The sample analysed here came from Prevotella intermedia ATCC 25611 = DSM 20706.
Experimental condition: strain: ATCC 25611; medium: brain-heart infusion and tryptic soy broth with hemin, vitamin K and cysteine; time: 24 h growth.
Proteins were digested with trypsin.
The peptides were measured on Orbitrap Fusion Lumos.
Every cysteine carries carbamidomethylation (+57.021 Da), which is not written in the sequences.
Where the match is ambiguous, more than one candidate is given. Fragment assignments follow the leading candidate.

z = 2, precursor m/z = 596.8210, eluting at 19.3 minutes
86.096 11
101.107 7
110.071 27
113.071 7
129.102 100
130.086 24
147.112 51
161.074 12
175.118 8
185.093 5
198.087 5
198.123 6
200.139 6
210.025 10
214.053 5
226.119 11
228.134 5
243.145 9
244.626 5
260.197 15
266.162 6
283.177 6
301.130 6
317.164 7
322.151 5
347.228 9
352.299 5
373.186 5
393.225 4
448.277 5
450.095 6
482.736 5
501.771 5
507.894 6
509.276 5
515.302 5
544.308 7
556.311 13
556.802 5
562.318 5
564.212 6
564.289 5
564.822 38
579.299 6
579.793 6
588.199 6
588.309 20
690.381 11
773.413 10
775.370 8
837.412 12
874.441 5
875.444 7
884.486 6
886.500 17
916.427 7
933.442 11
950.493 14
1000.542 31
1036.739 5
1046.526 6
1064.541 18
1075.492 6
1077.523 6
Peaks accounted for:
147.112	y1 +K
260.197	y2 +I
347.228	y3 +S
448.277	y4 +T
562.318	y5 +N
690.381	y6 +Q
837.412	y7 +M[+15.9949]
950.493	y8 +L
1064.541	y9 +N
243.145	b2 +KN
373.186	b6++
933.442	b8 +TS
1046.526	b9 +I
129.102	y1-H2O
130.086	y1-NH3
544.308	y5-H2O
773.413	y7-CH4SO
886.500	y8-CH4SO
1000.542	y9-CH4SO
226.119	b2-NH3
916.427	b8-NH3
101.107	a1
564.822	p-CH4SO++
588.309	p-NH3++
86.096	imm. L/I
Candidate sequences:
#1 KNLM[+15.9949]QNTSIK (99%)
Modified residues: oxidation on M4; Bond coverage: 9 of 9; Source protein: Multifunctional fusion protein (secD, A0AAD1BFM7); Position in protein: 663-672; Measured neutral mass: 1191.627 Da; Specificity: one end was not made by the enzyme